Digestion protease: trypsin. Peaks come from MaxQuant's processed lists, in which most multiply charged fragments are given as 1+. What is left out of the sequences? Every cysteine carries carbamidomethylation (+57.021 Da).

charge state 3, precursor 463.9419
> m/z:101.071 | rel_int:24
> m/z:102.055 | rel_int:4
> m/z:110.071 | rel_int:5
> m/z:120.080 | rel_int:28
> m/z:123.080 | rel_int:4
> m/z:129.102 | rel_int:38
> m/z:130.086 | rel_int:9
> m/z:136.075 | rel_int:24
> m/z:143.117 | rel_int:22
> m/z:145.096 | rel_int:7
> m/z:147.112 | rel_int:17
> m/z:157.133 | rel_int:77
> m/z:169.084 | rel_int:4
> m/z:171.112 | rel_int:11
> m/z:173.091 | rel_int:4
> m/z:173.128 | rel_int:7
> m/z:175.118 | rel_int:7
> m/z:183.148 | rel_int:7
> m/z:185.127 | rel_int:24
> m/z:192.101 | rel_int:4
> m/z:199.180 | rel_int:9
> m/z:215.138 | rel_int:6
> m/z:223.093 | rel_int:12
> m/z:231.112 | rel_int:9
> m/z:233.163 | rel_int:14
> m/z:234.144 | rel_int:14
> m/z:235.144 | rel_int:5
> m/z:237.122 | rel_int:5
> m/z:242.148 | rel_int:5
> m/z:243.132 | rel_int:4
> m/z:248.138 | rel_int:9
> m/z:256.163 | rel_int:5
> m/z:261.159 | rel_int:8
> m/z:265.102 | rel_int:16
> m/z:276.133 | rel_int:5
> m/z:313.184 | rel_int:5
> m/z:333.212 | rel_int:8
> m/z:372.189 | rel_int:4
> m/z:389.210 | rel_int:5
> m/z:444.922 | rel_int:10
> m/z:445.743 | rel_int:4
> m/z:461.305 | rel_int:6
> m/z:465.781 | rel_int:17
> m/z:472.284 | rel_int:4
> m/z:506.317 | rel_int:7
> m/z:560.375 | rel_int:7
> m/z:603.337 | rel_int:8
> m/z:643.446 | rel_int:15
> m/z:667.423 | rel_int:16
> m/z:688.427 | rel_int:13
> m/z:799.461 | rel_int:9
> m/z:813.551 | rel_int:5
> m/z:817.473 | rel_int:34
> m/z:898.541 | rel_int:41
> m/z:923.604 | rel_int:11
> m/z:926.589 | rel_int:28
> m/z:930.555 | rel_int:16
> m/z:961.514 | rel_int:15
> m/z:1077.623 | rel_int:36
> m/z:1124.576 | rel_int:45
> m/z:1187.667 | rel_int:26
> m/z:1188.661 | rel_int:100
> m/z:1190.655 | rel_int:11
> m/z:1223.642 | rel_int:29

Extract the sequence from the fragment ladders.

The precursor ion (m/z 463.9419, charge 3+) has a neutral mass of 1388.804 Da.

y ladder, starting at 19.018 for water plus a proton, read from the C-terminus:
y1 147.112: +128.094 = K
y2 234.144: +87.032 = S
y3 333.212: +99.068 = V
y4 461.305: +128.093 = K
y5 560.375: +99.070 = V
y6 688.427: +128.052 = Q
y7 817.473: +129.046 = E
y8 930.555: +113.082 = L/I
y9 1077.623: +147.068 = F
From the last y ion to the intact peptide (MH+): 312.19 = a mass that would fit R + R

We read the b series from the N-terminus, starting from a proton (1.007):
b2 185.127: +184.120 = a gap (could be A + L/I, in either order)
b3 313.184: +128.057 = Q

Result: <gap 184.120>QFLEQVKVSK, incomplete where a mass is shown. L stands for leucine or isoleucine, which have the same mass.

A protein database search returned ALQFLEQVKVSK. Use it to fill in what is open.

184.120: AL, 184.121 by calculation
Whole peptide: calculated 1388.803 Da, measured 1388.804.

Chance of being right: 99%
Peak identities:
imm. Q	101.071
imm. E	102.055
imm. F	120.080
y1-H2O	129.102
y1-NH3	130.086
y1	147.112
a2	157.133
b2	185.127
int(LE-CO)	215.138
int(FL-CO)	233.163
y2	234.144
int(LQ)	242.148
int(LE)	243.132
int(QF-CO)	248.138
int(FL)	261.159
int(QF)	276.133
b3	313.184
y3	333.212
y4	461.305
y8++	465.781
y5	560.375
y6	688.427
y7-H2O	799.461
y7	817.473
y8	930.555
y9	1077.623
y10-H2O	1187.667
y10-NH3	1188.661